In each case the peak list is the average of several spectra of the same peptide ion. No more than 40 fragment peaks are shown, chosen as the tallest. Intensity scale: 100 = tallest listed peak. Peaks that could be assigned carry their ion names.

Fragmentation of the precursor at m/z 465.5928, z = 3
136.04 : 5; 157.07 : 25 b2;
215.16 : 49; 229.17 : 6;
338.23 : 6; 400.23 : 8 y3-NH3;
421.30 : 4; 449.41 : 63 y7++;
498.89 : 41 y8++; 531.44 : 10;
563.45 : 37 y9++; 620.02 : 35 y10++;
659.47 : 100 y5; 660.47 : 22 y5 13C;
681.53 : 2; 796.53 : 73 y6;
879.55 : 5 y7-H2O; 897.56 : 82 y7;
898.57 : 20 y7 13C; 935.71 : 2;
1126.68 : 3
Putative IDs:
  GVLEVTHELLER (confidence 99%)
Mods: none | Formula: C61H103N17O20 | Explained intensity: 86% | Bonds covered: 6 of 11 | Order not fixed by the main ion series: G1-V2, E8-R12

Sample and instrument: The sample was obtained from Zea mays. Fragmentation method: HCD. Fragment m/z values are accurate only to about 0.5.